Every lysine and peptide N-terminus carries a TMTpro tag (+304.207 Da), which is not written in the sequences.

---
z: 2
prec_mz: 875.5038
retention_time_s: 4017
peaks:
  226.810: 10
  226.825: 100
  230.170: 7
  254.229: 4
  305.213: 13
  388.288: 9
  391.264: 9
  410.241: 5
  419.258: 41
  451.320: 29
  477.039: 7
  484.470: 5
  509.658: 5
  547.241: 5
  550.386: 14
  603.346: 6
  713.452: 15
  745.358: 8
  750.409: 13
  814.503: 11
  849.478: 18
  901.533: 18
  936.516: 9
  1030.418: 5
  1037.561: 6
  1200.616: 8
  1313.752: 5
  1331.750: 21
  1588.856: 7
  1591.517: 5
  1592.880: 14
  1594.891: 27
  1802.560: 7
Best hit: NPSFVSTYVK
Confidence in the match: 0.99
Formula: C69[13C]14H130N14[15N]4O22
Calculated mass: 1748.9958 Da
Precursor error: -1.6 ppm
Share of listed intensity explained: 51%
Cleavages seen: 8 of 9
Protein match: Uncharacterized protein (Bd1012, Q6MP53)
Position in protein: 825-834
Species: Bdellovibrio bacteriovorus
Residues the ladder does not order: P2-S3
Assigned peaks: tag ion at 305.213, a1 at 391.264, b1 at 419.258, y1 at 451.320, y2 at 550.386, b3 at 603.346, y3 at 713.452, b4 at 750.409, y4 at 814.503, b5 at 849.478, y5 at 901.533, b6 at 936.516, b7 at 1037.561, b8 at 1200.616, y9-H2O at 1313.752, y9 at 1331.750

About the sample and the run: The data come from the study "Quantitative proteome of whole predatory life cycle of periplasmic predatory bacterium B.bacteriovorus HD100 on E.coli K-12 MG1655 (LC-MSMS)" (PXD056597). Organism(s): Bdellovibrio bacteriovorus HD100. The sample: strain: HD100 and K-12 MG1655; material: cell pellet; genotype: wild type; medium: Ca/HEPES buffer. Digestion was done with trypsin. Run on Orbitrap Fusion Lumos.